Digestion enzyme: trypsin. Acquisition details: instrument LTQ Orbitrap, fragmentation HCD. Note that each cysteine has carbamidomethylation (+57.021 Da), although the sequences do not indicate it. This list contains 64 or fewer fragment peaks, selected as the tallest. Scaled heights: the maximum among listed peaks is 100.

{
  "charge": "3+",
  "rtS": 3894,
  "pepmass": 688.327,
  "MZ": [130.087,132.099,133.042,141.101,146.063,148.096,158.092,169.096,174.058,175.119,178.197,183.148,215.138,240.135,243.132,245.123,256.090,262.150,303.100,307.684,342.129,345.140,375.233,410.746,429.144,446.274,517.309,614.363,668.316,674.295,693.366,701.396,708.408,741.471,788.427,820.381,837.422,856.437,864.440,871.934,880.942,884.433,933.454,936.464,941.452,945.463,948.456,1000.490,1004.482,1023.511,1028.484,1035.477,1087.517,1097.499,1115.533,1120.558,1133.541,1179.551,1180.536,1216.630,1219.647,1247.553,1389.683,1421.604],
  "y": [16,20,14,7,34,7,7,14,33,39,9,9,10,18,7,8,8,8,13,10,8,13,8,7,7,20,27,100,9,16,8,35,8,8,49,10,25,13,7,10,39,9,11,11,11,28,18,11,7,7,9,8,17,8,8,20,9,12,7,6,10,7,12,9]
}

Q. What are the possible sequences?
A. [Acetyl]-MESGARPIGSSCSSPAALSR (confidence 0.99)

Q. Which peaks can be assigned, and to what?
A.
175.119	y(1)
262.150	y(2)
375.233	y(3)
446.274	y(4)
517.309	y(5)
614.363	y(6)
307.684	y(6)^2
701.396	y(7)
788.427	y(8)
948.456	y(9)
1035.477	y(10)
1179.551	y(12)
1389.683	y(14)
837.422	y(17)^2
880.942	y(18)^2
945.463	y(19)^2
174.058	b(1)
303.100	b(2)
674.295	b(6)
884.433	b(8)
941.452	b(9)
1028.484	b(10)
1115.533	b(11)
158.092	y(1)-17
245.123	y(2)-17
871.934	y(18)-18^2
936.464	y(19)-18^2
429.144	b(4)-18
1097.499	b(11)-18
146.063	a(1)
856.437	a(8)
1000.490	a(10)
1087.517	a(11)
141.101	internal-PA-28
169.096	internal-PA
240.135	internal-PAA
345.140	internal-ESGA
133.042	immonium C(cam)

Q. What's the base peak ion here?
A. The ion at m/z 614.363 is y(6), corresponding to the last 6 residues (PAALSR), charge 1+.

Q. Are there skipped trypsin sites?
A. The peptide contains none.

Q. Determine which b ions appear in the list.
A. b1, b2, b6, b8, b9, b10 and b11.